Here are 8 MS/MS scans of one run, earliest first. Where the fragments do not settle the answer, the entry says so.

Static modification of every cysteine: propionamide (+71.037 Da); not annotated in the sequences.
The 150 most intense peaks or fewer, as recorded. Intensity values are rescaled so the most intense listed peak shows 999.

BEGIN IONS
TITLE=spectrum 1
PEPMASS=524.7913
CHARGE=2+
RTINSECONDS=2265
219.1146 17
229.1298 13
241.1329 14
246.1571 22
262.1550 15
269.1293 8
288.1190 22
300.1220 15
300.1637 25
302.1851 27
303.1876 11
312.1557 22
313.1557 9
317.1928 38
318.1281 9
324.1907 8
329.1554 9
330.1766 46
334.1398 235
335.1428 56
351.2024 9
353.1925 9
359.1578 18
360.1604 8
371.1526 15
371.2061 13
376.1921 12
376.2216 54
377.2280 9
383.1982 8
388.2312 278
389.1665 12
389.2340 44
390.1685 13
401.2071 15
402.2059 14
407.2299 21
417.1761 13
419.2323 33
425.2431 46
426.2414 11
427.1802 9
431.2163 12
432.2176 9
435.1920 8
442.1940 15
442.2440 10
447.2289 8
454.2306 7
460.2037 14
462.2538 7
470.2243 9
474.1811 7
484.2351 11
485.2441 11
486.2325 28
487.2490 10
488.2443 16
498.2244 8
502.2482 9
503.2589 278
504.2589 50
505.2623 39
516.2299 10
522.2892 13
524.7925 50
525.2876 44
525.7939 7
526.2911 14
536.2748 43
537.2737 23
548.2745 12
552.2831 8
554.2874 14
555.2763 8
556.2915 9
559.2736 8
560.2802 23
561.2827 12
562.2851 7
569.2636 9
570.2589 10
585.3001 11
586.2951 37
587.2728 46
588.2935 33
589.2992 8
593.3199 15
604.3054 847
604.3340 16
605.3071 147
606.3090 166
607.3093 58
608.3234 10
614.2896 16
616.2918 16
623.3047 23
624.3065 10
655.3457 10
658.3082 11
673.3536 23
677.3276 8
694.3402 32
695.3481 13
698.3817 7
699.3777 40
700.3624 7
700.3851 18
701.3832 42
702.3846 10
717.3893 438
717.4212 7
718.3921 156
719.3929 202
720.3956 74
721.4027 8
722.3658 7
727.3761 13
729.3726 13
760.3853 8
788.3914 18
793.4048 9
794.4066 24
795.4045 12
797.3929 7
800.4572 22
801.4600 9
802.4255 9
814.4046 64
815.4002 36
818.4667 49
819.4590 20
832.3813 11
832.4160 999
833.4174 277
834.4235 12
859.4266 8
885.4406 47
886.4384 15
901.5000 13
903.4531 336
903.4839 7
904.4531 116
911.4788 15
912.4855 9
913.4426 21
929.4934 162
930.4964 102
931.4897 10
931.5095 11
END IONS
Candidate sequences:
  FT(-18.01)VLTESAAK | uncertain, 40%
Labelled peaks: 376.2216 [y4]; 606.3090 [y6]; 719.3929 [y7]; 818.4667 [y8]; 901.5000 [y9]; 330.1766 [b3]; 673.3536 [b6]; 760.3853 [b7]; 487.2490 [y5-H2O]; 588.2935 [y6-H2O]; 701.3832 [y7-H2O]; 800.4572 [y8-H2O]; 442.2440 [y9-H2O²⁺]; 655.3457 [b6-H2O]; 302.1851 [a3]; 303.1876 [a3 M+1]; 377.2280 [y4 M+1]; 589.2992 [y6-H2O M+1]; 607.3093 [y6 M+1]; 702.3846 [y7-H2O M+1]; 720.3956 [y7 M+1]; 721.4027 [y7 M+2]; 801.4600 [y8-H2O M+1]

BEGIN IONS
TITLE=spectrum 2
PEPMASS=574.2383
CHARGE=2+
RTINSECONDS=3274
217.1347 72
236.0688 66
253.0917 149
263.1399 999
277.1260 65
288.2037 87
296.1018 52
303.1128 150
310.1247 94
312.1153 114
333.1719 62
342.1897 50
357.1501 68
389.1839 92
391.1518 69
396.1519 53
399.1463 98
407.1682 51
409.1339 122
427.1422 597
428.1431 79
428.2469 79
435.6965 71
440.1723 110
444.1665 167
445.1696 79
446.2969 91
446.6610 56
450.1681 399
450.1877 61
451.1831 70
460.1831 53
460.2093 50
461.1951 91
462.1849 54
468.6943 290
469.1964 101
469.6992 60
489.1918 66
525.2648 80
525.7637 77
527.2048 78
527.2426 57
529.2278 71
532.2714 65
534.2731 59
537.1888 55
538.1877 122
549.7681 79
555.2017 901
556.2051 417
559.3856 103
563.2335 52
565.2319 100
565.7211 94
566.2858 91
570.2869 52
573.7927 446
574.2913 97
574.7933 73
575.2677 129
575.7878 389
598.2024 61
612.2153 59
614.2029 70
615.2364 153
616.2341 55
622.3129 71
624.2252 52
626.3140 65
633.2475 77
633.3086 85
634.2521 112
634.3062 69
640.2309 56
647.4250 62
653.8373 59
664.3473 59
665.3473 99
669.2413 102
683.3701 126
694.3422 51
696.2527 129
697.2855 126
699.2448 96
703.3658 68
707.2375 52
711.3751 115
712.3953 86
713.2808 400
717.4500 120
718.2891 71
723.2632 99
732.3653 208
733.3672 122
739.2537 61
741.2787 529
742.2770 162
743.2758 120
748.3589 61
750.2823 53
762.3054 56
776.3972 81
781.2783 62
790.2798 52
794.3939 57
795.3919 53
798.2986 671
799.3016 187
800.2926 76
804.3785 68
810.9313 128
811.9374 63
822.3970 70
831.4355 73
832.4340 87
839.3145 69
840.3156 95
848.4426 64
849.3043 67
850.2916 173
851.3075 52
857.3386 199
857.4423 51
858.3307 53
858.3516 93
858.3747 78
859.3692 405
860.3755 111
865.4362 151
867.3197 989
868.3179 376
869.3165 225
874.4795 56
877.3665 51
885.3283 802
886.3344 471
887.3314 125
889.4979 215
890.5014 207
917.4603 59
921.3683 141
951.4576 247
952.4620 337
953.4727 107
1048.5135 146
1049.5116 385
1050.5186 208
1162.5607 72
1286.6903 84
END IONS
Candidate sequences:
  DHCQWGSPF | secure, 99%
Monoisotopic mass: 1146.4553 Da
Intensity explained: 43%
Backbone bonds with an ion: 6 of 8
Labelled peaks: 263.1399 [y2]; 253.0917 [b2]; 427.1422 [b3]; 555.2017 [b4]; 741.2787 [b5]; 798.2986 [b6]; 885.3283 [b7]; 389.1839 [y4-H2O]; 877.3665 [y7-H2O]; 409.1339 [b3-H2O]; 537.1888 [b4-H2O]; 723.2632 [b5-H2O]; 781.2783 [b6-NH3]; 867.3197 [b7-H2O]; 399.1463 [a3]; 527.2048 [a4]; 713.2808 [a5]; 857.3386 [a7]; 565.2319 [prec-H2O²⁺]; 565.7211 [prec-NH3²⁺]; 440.1723 [internal HCQ]; 489.1918 [internal CQW]; 428.1431 [b3 M+1]; 556.2051 [b4 M+1]; 742.2770 [b5 M+1]; 743.2758 [b5 M+2]; 799.3016 [b6 M+1]; 868.3179 [b7-H2O M+1]; 869.3165 [b7-H2O M+2]; 886.3344 [b7 M+1]; 887.3314 [b7 M+2]

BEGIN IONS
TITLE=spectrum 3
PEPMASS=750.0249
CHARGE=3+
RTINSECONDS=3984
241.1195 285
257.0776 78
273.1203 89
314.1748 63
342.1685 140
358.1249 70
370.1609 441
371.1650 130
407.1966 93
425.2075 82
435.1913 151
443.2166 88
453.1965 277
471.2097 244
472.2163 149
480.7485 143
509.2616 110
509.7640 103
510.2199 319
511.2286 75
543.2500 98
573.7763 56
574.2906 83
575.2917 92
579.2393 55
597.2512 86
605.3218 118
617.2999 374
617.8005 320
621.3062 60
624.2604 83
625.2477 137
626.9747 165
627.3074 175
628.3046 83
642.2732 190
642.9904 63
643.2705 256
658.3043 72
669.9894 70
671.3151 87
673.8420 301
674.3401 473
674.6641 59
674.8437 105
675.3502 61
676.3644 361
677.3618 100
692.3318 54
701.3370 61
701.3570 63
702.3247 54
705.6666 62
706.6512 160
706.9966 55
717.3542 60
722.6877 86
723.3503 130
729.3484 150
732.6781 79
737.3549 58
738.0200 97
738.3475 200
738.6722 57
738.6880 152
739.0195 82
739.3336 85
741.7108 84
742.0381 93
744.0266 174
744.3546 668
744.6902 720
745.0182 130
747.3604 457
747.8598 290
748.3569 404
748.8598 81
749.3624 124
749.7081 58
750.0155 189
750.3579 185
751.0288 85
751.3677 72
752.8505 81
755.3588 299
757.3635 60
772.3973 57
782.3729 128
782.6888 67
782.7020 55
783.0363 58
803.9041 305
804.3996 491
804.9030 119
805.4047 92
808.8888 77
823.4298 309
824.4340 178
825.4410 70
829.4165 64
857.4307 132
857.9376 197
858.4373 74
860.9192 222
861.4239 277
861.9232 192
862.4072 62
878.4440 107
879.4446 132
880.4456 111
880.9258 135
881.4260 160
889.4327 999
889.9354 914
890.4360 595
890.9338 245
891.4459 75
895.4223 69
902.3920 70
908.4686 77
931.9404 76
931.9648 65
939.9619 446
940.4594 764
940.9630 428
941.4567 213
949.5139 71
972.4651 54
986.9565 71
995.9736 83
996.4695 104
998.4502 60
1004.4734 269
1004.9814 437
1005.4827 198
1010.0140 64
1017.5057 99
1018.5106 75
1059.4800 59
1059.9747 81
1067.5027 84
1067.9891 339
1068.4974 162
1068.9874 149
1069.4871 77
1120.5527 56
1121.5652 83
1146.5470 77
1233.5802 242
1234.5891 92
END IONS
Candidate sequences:
  (+27.99)-LDETGNLMISEGHFASETIR | favoured, 80%
  LDET(+27.99)GNLMISEGHFASETIR | outside chance, 5%
Labelled peaks, assuming the first: 605.3218 [y5]; 676.3644 [y6]; 823.4298 [y7]; 480.7485 [y8²⁺]; 1017.5057 [y9]; 509.2616 [y9²⁺]; 1146.5470 [y10]; 573.7763 [y10²⁺]; 1233.5802 [y11]; 617.2999 [y11²⁺]; 673.8420 [y12²⁺]; 881.4260 [y16²⁺]; 931.9648 [y17²⁺]; 902.3920 [b8]; 998.4502 [b9-NH3]; 744.0266 [prec-H2O³⁺]; 744.3546 [prec-NH3³⁺]; 273.1203 [internal TGN]; 509.7640 [y9²⁺ M+1]; 617.8005 [y11²⁺ M+1]; 674.3401 [y12²⁺ M+1]; 674.8437 [y12²⁺ M+2]; 675.3502 [y12²⁺ M+3]; 677.3618 [y6 M+1]; 744.6902 [prec-NH3³⁺ M+1]; 745.0182 [prec-NH3³⁺ M+2]; 824.4340 [y7 M+1]; 825.4410 [y7 M+2]; 1018.5106 [y9 M+1]; 1234.5891 [y11 M+1]

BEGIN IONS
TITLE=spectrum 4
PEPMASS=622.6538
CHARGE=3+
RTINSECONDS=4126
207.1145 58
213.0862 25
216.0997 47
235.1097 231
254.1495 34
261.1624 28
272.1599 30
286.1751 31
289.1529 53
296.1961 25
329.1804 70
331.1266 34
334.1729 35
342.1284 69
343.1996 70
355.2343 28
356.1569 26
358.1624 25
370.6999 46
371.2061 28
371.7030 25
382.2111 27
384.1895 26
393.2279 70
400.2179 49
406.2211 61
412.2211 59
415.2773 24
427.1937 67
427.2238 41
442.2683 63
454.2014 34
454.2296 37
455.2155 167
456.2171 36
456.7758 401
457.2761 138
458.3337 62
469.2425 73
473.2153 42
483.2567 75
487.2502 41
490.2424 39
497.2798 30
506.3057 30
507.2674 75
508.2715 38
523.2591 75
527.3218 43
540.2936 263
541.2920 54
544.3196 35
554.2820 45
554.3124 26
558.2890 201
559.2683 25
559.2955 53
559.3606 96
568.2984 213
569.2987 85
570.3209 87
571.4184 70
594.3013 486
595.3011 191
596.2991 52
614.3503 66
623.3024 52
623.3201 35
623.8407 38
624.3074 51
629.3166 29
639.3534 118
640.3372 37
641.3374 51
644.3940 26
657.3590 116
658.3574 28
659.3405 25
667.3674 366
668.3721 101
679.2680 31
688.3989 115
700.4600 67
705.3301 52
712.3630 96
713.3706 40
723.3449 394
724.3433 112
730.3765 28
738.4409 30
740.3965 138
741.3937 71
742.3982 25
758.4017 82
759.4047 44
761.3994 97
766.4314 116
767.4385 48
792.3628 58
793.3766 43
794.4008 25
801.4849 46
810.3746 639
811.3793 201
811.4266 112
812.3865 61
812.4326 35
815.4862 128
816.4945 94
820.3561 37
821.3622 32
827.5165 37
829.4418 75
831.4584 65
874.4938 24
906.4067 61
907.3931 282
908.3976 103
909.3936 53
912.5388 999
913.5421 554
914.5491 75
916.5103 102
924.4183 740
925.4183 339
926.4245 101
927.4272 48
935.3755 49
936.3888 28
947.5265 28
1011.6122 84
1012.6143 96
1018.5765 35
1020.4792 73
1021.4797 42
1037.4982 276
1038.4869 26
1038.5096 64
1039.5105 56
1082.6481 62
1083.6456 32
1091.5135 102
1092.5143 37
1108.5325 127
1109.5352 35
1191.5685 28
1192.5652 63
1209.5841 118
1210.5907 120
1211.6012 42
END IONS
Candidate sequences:
  SQLSAAVTALNSESNFAR | secure, 98%
Monoisotopic mass: 1864.9279 Da
Intensity explained: 49%
Backbone bonds with an ion: 13 of 17
Labelled peaks: 393.2279 [y3]; 507.2674 [y4]; 594.3013 [y5]; 723.3449 [y6]; 810.3746 [y7]; 924.4183 [y8]; 1037.4982 [y9]; 1108.5325 [y10]; 1209.5841 [y11]; 216.0997 [b2]; 329.1804 [b3]; 487.2502 [b5]; 558.2890 [b6]; 657.3590 [b7]; 758.4017 [b8]; 829.4418 [b9]; 490.2424 [y4-NH3]; 705.3301 [y6-H2O]; 792.3628 [y7-H2O]; 906.4067 [y8-H2O]; 907.3931 [y8-NH3]; 454.2014 [y8-NH3²⁺]; 1020.4792 [y9-NH3]; 1091.5135 [y10-NH3]; 1191.5685 [y11-H2O]; 1192.5652 [y11-NH3]; 469.2425 [b5-H2O]; 639.3534 [b7-H2O]; 640.3372 [b7-NH3]; 740.3965 [b8-H2O]; 811.4266 [b9-H2O]; 254.1495 [internal LSA-H2O]; 272.1599 [internal LSA]; 286.1751 [internal TAL]; 331.1266 [internal NSE]; 343.1996 [internal LSAA]; 400.2179 [internal QLSA]; 508.2715 [y4 M+1]; 559.2955 [b6 M+1]; 595.3011 [y5 M+1]; 596.2991 [y5 M+2]; 658.3574 [b7 M+1]; 724.3433 [y6 M+1]; 741.3937 [b8-H2O M+1]; 742.3982 [b8-H2O M+2]; 759.4047 [b8 M+1]; 811.3793 [y7 M+1]; 812.3865 [y7 M+2]; 812.4326 [b9-H2O M+1]; 908.3976 [y8-NH3 M+1]; 909.3936 [y8-NH3 M+2]; 925.4183 [y8 M+1]; 926.4245 [y8 M+2]; 927.4272 [y8 M+3]; 1021.4797 [y9-NH3 M+1]; 1038.5096 [y9 M+1]; 1039.5105 [y9 M+2]; 1092.5143 [y10-NH3 M+1]; 1109.5352 [y10 M+1]; 1210.5907 [y11 M+1]; 1211.6012 [y11 M+2]

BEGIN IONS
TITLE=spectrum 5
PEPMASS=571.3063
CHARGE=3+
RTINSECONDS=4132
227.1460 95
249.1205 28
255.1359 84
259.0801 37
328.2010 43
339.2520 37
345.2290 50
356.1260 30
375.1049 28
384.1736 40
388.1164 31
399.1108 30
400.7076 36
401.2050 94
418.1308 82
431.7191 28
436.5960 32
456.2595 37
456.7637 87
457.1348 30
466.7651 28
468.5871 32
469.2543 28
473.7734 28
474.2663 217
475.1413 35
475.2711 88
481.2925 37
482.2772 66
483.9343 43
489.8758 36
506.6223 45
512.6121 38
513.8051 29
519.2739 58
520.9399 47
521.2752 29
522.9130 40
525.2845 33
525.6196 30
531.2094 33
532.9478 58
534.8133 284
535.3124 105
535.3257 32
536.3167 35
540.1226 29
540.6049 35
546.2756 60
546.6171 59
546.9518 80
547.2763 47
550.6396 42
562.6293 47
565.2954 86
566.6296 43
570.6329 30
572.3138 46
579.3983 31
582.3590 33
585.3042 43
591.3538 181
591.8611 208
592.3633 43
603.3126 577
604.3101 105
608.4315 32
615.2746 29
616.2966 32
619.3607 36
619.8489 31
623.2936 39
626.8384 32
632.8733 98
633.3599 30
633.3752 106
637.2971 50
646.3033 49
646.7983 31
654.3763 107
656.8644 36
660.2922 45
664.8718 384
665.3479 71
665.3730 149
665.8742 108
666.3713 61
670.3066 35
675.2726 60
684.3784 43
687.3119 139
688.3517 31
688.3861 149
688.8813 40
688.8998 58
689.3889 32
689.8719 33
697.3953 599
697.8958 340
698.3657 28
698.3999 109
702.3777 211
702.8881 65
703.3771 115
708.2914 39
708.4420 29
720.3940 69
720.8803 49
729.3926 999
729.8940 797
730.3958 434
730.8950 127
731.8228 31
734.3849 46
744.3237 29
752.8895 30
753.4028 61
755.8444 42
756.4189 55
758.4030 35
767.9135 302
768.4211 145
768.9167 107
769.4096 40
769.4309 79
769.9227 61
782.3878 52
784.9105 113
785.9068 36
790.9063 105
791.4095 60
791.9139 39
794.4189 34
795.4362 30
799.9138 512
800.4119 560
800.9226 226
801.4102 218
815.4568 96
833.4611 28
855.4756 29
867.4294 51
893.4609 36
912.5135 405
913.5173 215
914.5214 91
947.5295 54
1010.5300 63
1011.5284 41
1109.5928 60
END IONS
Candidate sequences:
  (+27.99)-LEEMLRPLVEEGLR | uncertain, 45%
Labelled peaks: 345.2290 [y3]; 474.2663 [y4]; 603.3126 [y5]; 702.3777 [y6]; 815.4568 [y7]; 912.5135 [y8]; 456.7637 [y8²⁺]; 534.8133 [y9²⁺]; 591.3538 [y10²⁺]; 656.8644 [y11²⁺]; 531.2094 [b4]; 800.4119 [b6]; 400.7076 [b6²⁺]; 1010.5300 [b8]; 1109.5928 [b9]; 328.2010 [y3-NH3]; 456.2595 [y4-H2O]; 585.3042 [y5-H2O]; 684.3784 [y6-H2O]; 582.3590 [y10-H2O²⁺]; 782.3878 [b6-H2O]; 565.2954 [prec-H2O³⁺]; 475.2711 [y4 M+1]; 535.3124 [y9²⁺ M+1]; 591.8611 [y10²⁺ M+1]; 592.3633 [y10²⁺ M+2]; 703.3771 [y6 M+1]; 801.4102 [b6 M+1]; 913.5173 [y8 M+1]; 914.5214 [y8 M+2]; 1011.5284 [b8 M+1]

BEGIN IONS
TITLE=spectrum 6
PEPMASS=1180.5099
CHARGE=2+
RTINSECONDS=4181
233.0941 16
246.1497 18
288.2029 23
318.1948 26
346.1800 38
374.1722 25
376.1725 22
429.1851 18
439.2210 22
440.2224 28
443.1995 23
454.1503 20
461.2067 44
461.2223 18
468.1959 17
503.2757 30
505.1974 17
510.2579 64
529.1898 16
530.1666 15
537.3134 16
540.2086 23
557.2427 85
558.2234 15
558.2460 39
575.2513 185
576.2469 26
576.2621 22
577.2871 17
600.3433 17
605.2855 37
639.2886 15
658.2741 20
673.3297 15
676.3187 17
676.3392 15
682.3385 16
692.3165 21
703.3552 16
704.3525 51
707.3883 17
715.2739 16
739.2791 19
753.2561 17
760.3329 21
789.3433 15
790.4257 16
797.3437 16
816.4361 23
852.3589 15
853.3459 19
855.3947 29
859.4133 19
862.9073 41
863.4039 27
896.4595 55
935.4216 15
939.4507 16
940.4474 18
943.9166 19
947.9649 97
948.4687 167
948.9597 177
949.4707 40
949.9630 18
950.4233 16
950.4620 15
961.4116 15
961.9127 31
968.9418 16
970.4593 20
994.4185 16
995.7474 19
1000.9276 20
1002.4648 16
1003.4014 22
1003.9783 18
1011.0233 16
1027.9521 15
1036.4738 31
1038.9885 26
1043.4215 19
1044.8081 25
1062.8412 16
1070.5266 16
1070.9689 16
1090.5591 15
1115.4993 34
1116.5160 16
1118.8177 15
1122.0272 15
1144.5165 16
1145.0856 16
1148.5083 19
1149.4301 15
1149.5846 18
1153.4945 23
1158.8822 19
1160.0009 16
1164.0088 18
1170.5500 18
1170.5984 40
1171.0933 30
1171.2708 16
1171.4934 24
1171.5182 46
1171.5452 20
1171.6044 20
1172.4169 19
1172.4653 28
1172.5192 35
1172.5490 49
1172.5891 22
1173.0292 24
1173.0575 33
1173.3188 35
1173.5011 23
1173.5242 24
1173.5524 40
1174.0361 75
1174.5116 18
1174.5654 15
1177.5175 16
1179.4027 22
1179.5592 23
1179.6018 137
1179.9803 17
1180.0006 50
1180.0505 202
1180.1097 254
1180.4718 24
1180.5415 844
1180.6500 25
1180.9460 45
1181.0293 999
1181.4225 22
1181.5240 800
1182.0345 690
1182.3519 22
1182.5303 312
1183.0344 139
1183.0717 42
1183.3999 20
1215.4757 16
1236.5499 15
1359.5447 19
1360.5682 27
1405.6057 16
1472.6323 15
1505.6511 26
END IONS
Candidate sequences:
  (+27.99)-MTLSNPSELDELM(+15.99)SEEAYEK | outside chance, 35%
Labelled peaks: 439.2210 [y3]; 510.2579 [y4]; 1115.4993 [y9]; 1359.5447 [y11]; 1472.6323 [y12]; 950.4233 [y16²⁺]; 374.1722 [b3]; 461.2067 [b4]; 575.2513 [b5]; 1505.6511 [b13]; 1180.5415 [y10-CH4SO]; 443.1995 [b4-H2O]; 557.2427 [b5-H2O]; 558.2234 [b5-NH3]; 233.0941 [a2]; 346.1800 [a3]; 1171.5182 [prec-H2O²⁺]; 505.1974 [internal DELM(+15.99)]; 558.2460 [b5-H2O M+1]

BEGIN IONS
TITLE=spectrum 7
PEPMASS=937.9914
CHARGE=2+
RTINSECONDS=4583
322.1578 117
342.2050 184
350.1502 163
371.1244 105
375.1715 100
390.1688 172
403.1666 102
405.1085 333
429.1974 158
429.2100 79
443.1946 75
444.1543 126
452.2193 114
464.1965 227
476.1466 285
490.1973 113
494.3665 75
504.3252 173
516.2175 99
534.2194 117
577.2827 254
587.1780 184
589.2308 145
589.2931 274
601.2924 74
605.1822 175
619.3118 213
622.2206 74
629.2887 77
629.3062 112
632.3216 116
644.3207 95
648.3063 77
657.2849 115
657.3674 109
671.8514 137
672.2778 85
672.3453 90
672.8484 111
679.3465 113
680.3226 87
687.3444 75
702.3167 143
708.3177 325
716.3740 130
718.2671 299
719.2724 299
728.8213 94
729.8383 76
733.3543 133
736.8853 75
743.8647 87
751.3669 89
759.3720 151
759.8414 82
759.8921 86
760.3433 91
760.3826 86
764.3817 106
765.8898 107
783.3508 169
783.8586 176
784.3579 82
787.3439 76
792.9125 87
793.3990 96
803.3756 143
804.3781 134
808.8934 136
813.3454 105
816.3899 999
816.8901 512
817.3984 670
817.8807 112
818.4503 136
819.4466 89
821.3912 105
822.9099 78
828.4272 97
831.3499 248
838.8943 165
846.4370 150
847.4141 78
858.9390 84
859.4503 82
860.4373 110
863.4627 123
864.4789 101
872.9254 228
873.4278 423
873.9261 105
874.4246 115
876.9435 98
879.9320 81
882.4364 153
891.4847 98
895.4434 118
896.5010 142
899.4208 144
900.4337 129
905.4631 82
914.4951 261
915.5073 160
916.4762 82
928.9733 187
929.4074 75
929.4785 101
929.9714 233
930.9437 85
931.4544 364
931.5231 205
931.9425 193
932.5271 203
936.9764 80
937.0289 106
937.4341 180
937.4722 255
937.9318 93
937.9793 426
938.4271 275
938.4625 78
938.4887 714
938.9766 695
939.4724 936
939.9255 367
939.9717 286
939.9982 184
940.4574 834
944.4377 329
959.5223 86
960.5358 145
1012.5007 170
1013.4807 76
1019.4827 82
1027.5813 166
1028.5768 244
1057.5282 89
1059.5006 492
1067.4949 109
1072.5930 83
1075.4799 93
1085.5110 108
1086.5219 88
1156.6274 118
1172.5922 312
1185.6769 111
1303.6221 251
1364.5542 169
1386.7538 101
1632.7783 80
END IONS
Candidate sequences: none found

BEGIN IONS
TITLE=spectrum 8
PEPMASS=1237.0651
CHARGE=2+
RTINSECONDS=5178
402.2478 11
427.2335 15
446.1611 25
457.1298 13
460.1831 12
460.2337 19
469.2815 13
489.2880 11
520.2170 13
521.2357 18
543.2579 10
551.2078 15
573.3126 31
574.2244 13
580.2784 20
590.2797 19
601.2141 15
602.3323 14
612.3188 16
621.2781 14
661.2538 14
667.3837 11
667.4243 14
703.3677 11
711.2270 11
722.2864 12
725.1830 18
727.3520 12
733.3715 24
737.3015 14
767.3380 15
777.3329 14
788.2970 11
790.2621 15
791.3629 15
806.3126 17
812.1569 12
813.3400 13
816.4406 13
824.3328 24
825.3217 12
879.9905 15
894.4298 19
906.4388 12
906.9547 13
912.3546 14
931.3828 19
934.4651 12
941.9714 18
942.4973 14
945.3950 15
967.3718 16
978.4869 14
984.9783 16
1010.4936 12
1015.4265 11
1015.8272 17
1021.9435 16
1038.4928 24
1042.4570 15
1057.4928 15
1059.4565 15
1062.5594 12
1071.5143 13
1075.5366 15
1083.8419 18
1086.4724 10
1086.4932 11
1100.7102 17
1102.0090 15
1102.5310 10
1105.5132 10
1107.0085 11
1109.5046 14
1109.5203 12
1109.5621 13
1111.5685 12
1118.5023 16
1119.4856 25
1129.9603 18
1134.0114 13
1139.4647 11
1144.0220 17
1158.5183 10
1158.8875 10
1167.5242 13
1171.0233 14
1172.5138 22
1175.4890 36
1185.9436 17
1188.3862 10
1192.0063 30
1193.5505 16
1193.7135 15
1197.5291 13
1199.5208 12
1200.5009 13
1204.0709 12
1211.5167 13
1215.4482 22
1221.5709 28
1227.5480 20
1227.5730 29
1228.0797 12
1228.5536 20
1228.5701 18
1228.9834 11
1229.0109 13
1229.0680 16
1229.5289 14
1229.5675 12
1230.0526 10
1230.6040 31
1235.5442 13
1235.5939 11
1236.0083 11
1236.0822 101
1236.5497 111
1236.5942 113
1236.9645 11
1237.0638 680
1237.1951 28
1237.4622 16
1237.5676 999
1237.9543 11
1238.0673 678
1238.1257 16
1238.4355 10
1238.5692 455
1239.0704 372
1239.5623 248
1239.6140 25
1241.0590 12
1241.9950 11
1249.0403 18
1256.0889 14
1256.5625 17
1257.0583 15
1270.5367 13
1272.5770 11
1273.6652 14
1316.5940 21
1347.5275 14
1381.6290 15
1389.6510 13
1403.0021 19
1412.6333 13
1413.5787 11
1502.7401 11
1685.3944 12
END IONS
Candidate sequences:
  WSGENSYFIN(+0.98)GDISSLELGGGGGR | outside chance, 30%
Labelled peaks: 460.2337 [y6]; 573.3126 [y7]; 1389.6510 [y15]; 1502.7401 [y16]; 906.9547 [y18²⁺]; 1144.0220 [y23²⁺]; 460.1831 [b4]; 574.2244 [b5]; 661.2538 [b6]; 824.3328 [b7]; 1199.5208 [b10]; 806.3126 [b7-H2O]; 1237.0638 [prec²⁺]; 1237.5676 [prec²⁺ M+1]; 1238.0673 [prec²⁺ M+2]; 1238.5692 [prec²⁺ M+3]

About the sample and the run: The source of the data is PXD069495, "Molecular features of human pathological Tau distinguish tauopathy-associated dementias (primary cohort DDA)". The sample originates from Homo sapiens. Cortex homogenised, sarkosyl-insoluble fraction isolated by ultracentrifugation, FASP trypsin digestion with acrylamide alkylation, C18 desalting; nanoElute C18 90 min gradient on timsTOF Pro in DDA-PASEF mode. The sample: material: cerebral cortex; clinical group: chronic traumatic encephalopathy; extract: sarkosyl-insoluble fraction. The proteins were cleaved with trypsin. MS instrument: timsTOF Pro.